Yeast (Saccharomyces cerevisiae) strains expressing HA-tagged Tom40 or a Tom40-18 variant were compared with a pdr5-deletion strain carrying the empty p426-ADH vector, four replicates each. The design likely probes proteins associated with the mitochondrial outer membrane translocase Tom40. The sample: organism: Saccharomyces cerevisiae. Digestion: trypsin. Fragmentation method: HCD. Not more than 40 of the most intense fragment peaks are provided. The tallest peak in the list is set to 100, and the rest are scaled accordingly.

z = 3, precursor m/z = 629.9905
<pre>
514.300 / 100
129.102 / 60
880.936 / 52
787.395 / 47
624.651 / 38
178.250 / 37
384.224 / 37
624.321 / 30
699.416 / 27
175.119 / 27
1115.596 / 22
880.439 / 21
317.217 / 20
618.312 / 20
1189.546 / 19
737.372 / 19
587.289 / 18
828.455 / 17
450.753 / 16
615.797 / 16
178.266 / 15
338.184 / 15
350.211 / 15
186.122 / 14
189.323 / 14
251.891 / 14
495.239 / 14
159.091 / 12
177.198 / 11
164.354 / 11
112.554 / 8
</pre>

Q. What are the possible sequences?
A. KWTNKDTDAEGKPLER 99%

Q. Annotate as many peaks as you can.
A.
ion	m/z
imm W	159.091
y1	175.119
int(GK)	186.122
y6 2+	350.211
b8 2+	495.239
y4	514.300
y15 3+	587.289
y11 2+	615.797
p-NH3 3+	624.321
p-NH3 3+ isotope	624.651
y6	699.416
y14 2+	787.395
y7	828.455
y15 2+	880.439
b10	1189.546